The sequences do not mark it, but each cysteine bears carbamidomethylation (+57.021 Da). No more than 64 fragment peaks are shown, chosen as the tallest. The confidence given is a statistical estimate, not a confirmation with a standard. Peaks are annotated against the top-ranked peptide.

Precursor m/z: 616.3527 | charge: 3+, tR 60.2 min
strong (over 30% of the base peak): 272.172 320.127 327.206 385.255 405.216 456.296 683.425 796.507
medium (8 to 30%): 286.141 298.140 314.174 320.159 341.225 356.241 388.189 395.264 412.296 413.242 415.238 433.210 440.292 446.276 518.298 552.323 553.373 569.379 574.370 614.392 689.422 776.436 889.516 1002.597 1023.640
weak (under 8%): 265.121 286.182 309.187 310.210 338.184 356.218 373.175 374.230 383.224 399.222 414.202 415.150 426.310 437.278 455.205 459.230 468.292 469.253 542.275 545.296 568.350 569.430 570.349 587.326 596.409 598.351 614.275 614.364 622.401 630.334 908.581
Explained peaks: 286.141 -> int. GDI, 314.174 -> int. LEA, 320.127 -> b3, 356.218 -> int. ILE, 405.216 -> a4, 413.242 -> int. LEAV, 433.210 -> b4, 446.276 -> y4, 574.370 -> y5, 776.436 -> y7, 889.516 -> y8, 1002.597 -> y9
Proposed peptide: FGDILEAVIISDKLTGR
Match probability: 0.90
Not ruled out: nothing close
PTMs: none | Calculated mass: 1846.0200 Da | Error: +8.8 ppm | Explained intensity: 33% | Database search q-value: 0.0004 | Source protein: Uncharacterized protein (LOC123448943, M0W973)

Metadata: The sample originates from Hordeum vulgare. The study characterises the proteome of barley mitotic metaphase chromosomes purified by flow cytometric sorting, testing several nuclease-assisted protein extraction and peptide fractionation protocols. Enrichment of chromosomal proteins was assessed against the original root-tip homogenate and the chromosome-depleted fraction. Recorded for this sample: strain: Morex. The digestion used trypsin. Mass spectrometer used: maXis.